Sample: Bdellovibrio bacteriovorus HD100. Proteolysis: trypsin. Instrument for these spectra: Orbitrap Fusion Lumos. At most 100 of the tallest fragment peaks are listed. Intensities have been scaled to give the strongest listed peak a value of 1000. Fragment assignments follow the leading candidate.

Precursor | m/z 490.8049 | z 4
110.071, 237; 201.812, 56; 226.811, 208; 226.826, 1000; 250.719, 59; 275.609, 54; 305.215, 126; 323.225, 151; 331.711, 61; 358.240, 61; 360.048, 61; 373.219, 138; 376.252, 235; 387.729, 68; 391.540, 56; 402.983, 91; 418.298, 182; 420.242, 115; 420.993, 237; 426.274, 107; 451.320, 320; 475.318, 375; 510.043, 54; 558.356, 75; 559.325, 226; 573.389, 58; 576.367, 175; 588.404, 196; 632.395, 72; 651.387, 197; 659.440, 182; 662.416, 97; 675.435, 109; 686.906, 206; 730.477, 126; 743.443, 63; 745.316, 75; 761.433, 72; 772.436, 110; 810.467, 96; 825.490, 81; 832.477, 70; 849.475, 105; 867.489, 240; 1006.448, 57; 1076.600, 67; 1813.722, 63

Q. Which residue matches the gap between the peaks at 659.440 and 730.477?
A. The distance between the peaks is 71.037, which fits the residue mass of alanine (A), 71.037.

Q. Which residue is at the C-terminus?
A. Arginine, i.e. R.

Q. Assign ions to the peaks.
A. 426.274 y4(2+), 559.325 y6(2+), 373.219 y6(3+), 651.387 y8(2+), 686.906 y9(2+), 743.443 y10(2+), 376.252 b1, 475.318 b2, 588.404 b3, 659.440 b4, 730.477 b5, 110.071 imm. H, 305.215 whole tag

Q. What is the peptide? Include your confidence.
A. (tmtpro)-AVIAAIHEFK(tmtpro)PR (prob. 99%)

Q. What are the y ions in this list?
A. y4, y6, y8, y9 and y10.